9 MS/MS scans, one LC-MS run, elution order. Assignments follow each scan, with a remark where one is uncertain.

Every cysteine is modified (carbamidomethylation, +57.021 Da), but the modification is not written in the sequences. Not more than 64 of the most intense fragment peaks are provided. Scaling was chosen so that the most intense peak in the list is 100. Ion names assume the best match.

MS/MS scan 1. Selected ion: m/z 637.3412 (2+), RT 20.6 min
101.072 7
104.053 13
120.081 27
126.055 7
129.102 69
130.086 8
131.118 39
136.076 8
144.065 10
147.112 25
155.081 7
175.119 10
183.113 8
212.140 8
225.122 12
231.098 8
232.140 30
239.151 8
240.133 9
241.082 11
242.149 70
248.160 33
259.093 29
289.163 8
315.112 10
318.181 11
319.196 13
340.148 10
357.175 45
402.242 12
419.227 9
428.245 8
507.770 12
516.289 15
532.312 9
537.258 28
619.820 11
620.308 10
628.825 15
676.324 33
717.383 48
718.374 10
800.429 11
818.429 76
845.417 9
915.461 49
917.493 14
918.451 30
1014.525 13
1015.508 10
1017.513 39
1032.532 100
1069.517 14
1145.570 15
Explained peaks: 147.112 = y1 +K, 419.227 = y5, 532.312 = y6 +L, 717.383 = y8 +GQ, 818.429 = y9 +T, 917.493 = y10 +V, 1032.532 = y11 +D, 242.149 = b2 +LQ, 357.175 = b3 +D, 129.102 = y1-18, 130.086 = y1-17, 800.429 = y9-18, 1014.525 = y11-18, 1015.508 = y11-17, 507.770 = y11-18^2+, 225.122 = b2-17, 340.148 = b3-17, 628.825 = prec-17^2+, 101.072 = immonium Q
Match: LQDVTGQLGGSAK
ID confidence: 0.99
PTMs: none | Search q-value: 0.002

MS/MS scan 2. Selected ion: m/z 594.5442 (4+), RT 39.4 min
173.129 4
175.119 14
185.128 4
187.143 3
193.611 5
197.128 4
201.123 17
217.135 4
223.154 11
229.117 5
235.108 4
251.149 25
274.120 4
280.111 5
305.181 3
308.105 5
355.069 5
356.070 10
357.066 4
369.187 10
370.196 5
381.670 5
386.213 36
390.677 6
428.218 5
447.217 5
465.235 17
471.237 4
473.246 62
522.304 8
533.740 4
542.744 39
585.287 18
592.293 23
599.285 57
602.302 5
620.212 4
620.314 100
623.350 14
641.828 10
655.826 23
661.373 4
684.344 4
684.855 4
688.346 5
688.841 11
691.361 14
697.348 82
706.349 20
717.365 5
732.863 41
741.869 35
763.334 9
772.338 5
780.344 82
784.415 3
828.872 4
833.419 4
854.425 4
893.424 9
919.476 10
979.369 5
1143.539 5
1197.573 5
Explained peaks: no assignments
Match: no peptide assigned

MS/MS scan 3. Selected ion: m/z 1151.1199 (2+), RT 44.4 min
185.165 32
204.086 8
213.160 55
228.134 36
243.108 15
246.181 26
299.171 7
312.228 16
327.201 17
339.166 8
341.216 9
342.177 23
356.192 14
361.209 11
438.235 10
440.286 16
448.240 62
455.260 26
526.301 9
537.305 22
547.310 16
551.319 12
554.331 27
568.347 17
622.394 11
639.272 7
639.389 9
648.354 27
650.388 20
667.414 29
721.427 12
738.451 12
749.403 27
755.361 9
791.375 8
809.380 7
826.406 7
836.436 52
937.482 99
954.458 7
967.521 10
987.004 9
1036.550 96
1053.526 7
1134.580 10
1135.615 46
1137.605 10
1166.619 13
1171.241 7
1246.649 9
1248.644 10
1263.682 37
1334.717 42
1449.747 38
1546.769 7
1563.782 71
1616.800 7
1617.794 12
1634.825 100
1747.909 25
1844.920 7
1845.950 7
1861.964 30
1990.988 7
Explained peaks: no assignments
Match: none found

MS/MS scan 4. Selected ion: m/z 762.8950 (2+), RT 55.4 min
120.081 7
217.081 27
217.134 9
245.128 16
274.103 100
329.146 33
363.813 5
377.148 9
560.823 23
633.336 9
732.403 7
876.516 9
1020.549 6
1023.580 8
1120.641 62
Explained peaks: 876.516 = y7, 1023.580 = y8 +F, 1120.641 = y9 +P, 560.823 = y9^2+, 217.081 = b2 +TD, 274.103 = b3 +G, 217.134 = int(PF-28), 245.128 = int(PF), 633.336 = int(PFLFQ), 732.403 = int(PFLFQV), 120.081 = immonium F
Match: TDGMPFLFQVELK
ID confidence: 0.90
PTMs: none | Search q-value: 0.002

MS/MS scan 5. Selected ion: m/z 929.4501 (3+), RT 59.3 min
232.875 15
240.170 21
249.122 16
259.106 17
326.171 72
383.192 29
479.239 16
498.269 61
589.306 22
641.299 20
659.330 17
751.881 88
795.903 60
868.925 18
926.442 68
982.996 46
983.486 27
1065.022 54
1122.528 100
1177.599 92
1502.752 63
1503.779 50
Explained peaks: 479.239 = y5, 1177.599 = y11, 589.306 = y11^2+, 1502.752 = y14 +PVE, 751.881 = y14^2+, 868.925 = y16^2+ +FS, 926.442 = y17^2+ +D, 982.996 = y18^2+ +I, 259.106 = b2-18, 641.299 = b6-18, 249.122 = a2, 326.171 = int(PID), 383.192 = int(GPID)
Match: EFGPIDYIDFSPVEPHFFAVSSSAK
ID confidence: 0.90
PTMs: none | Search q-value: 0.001

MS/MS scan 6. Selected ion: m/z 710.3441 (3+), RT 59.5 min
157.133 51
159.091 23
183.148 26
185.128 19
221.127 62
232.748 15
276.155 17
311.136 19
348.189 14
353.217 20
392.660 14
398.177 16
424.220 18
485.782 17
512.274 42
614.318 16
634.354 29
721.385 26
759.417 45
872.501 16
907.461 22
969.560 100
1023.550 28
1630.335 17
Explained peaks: no assignments
Match: not identified

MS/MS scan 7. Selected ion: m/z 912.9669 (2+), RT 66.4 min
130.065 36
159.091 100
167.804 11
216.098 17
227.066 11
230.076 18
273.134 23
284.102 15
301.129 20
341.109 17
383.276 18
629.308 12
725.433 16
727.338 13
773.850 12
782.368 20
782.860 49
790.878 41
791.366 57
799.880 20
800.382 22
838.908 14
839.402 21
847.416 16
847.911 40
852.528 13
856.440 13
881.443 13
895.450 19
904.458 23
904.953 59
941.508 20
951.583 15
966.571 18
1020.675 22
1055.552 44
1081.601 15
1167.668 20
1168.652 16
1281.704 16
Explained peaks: no assignments
Match: unassigned

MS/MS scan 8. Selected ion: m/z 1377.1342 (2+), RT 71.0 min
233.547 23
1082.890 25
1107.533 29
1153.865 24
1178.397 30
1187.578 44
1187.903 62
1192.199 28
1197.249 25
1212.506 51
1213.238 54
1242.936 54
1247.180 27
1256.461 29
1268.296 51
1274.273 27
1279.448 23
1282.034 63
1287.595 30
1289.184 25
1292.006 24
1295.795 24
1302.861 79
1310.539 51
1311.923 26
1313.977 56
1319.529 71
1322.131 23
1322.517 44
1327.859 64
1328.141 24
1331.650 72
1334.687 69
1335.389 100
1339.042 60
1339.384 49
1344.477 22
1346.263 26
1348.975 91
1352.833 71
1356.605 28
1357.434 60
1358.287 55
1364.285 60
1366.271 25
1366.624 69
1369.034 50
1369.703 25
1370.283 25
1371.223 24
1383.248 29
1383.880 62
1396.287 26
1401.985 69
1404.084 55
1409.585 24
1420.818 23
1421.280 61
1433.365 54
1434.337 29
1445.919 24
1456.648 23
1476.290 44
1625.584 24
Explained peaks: no assignments
Match: no confident match

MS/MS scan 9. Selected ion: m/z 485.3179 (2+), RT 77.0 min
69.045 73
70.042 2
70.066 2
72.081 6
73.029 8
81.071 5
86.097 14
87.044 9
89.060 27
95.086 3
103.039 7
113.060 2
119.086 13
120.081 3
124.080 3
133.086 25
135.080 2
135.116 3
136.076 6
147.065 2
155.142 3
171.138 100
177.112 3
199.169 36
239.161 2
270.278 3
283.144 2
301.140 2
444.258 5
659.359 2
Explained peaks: no assignments
Match: unknown

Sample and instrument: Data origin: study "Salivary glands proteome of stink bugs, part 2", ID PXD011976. The sample was prepared from Nezara viridula. Salivary gland proteomes of two phytophagous stink bugs, the invasive brown marmorated stink bug and the native southern green stink bug, were characterised by LC-MS/MS to compare salivary protein functions relevant to plant-insect interactions. This part of the dataset holds the southern green stink bug sample. The sample: material: salivary glands; sex and stage: mature female; extract: soluble protein extract, trypsin digest. Proteolytic enzyme: trypsin. The mass spectrometer used for acquisition was Q Exactive Plus.